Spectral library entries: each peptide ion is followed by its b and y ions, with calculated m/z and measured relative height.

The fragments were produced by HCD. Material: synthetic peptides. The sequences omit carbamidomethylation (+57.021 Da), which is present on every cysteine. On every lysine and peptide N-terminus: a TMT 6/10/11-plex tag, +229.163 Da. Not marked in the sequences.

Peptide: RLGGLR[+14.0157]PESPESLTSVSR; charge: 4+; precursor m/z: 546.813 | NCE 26
175.119 16 y1
193.639 3 b1++
262.151 11 y2
275.153 16 y5++
361.219 20 y3
374.903 18 b8+++
403.914 28 b9+++
448.251 59 y4
479.279 58 b11+++
488.259 8 y9++
508.289 69 b12+++
545.984 52 b13+++
549.299 100 y5
579.667 35 b14+++
605.367 6 b9++
608.677 9 b15+++
662.383 12 y6
670.711 8 b17+++
718.415 22 b11++
749.415 17 y7
761.931 39 b12++
818.473 21 b13++
868.996 5 b14++
912.512 4 b15++
975.511 6 y9
1062.543 4 y10

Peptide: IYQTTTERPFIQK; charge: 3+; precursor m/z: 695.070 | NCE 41
343.254 100 b1
376.276 69 y1
504.334 67 y2
506.318 56 b2
509.324 17 y6++
611.835 6 b8++
617.418 37 y3
634.376 51 b3
725.417 7 y10++
735.424 23 b4
764.487 22 y4
790.438 8 b11++
836.472 13 b5
861.540 68 y5
870.978 11 y12++
937.519 8 b6
1066.562 21 b7

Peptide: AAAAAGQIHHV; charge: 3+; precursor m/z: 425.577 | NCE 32
118.086 2 y1
253.148 2 y4++
255.145 35 y2
301.207 5 b1
345.688 8 y6++
372.244 24 b2
381.206 4 y7++
392.204 22 y3
443.282 80 b3
505.288 11 y4
510.793 1 b9++
514.319 100 b4
585.356 15 b5
633.347 2 y5
642.377 9 b6
690.368 19 y6
761.405 7 y7
770.436 5 b7
832.442 1 y8
883.520 2 b8

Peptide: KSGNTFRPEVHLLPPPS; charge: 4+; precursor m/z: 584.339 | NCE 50
203.103 100 y2
294.218 4 b1++
300.155 97 y3
337.734 2 b2++
366.244 2 b3++
397.208 25 y4
417.252 6 b7+++
423.266 8 b4++
449.603 4 b8+++
473.790 14 b5++
492.617 94 b9+++
525.640 14 b10+++
547.324 12 b6++
571.326 18 b11+++
587.428 5 b1
625.375 7 b7++
673.901 3 b8++
694.888 1 y12++
738.422 48 b9++
787.956 8 b10++
845.525 2 b4
856.486 4 b11++
946.572 1 b5
1093.641 1 b6

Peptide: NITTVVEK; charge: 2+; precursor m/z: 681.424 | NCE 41
344.213 100 b1
376.276 48 y1
457.297 43 b2
505.318 39 y2
558.345 31 b3
604.387 42 y3
659.393 54 b4
703.455 20 y4
758.461 38 b5
804.503 21 y5
857.529 23 b6
905.551 29 y6
986.572 11 b7
1018.635 9 y7

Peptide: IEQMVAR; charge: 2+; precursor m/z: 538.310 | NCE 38
175.119 100 y1
246.156 7 y2
343.254 20 b1
345.224 2 y3
472.297 24 b2
476.265 6 y4
600.355 61 b3
604.324 23 y5
731.396 65 b4
733.366 29 y6
830.464 29 b5